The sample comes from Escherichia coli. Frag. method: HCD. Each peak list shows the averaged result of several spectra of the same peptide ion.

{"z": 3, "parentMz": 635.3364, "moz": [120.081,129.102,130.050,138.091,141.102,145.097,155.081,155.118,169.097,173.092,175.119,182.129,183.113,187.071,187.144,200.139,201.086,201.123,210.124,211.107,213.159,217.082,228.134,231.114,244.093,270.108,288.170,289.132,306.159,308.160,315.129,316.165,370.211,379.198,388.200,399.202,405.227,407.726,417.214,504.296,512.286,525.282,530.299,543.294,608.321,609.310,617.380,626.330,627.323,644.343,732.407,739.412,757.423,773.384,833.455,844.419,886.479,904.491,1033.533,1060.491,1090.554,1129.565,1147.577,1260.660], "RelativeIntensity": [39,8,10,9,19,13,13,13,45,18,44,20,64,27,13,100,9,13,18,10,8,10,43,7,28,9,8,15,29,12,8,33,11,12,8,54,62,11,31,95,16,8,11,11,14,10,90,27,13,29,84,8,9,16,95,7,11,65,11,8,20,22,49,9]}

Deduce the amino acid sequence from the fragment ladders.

A neutral mass of 1902.987 Da follows from the precursor at m/z 635.3364 with charge 3+.

Here is the y series, read from the C-terminus and starting from water plus a proton (19.018):
y1 175.119: +156.101 = R
y2 306.159: +131.040 = M
y3 405.227: +99.068 = V
y4 504.296: +99.069 = V
y5 617.380: +113.084 = L/I
y6 732.407: +115.027 = D
y7 833.455: +101.048 = T
y8 904.491: +71.036 = A
y9 1033.533: +129.042 = E
y10 1090.554: +57.021 = G
y11 1147.577: +57.023 = G
y12 1260.660: +113.083 = L/I
Between the last y ion and the whole peptide (MH+): 643.33 = a gap, left open

b ladder from the N-terminus, baseline proton = 1.007:
b2 228.134: +227.127 = a gap that could be A + R, or L/I + N, or Q + V
b 543.294: +315.160 = a gap, left open
b 644.343: +101.049 = T
b 757.423: +113.080 = L/I

Putting the steps together: [gap 227.127][gap 315.160]TLGGEATDLVVMR. This is not a full sequence. Each L may be isoleucine.

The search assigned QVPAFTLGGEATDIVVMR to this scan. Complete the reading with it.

Gap 227.127 -> QV (227.127)
Gap 315.160 -> PAF (315.158)
Total: 1902.987 Da calculated, 1902.987 Da from the precursor.

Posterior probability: 0.99
Matched peaks: a2+ = 200.139, y7+ = 833.455, y4+ = 504.296, y5+ = 617.380, y6+ = 732.407, y8+ = 904.491, y3+ = 405.227, y11+ = 1147.577, internal-PA = 169.097, y1+ = 175.119, b2+ = 228.134, imm. F = 120.081, internal-PAF = 316.165, internal-PAFT = 417.214, b6+ = 644.343, y2+ = 306.159, internal-GGE = 244.093, internal-GE = 187.071, b6-H2O+ = 626.330, y11-H2O+ = 1129.565, y10+ = 1090.554, internal-PA-CO = 141.102, b2-H2O+ = 210.124, internal-AT = 173.092, y2-NH3+ = 289.132, b6-H2O+ 13C = 627.323, internal-AT-H2O = 155.081, internal-AT-CO = 145.097, b3-NH3+ = 308.160, b4-NH3+ = 379.198, internal-PAFTL = 530.299, y8-H2O+ = 886.479, b5+ = 543.294, y9+ = 1033.533, internal-TD = 217.082, b2-NH3+ = 211.107, internal-EA = 201.086, y12+ = 1260.660, b7+ = 757.423, b5-H2O+ = 525.282, internal-IV = 213.159, b7-H2O+ = 739.412, y3-NH3+ = 388.200, internal-GGEA = 315.129, internal-VM = 231.114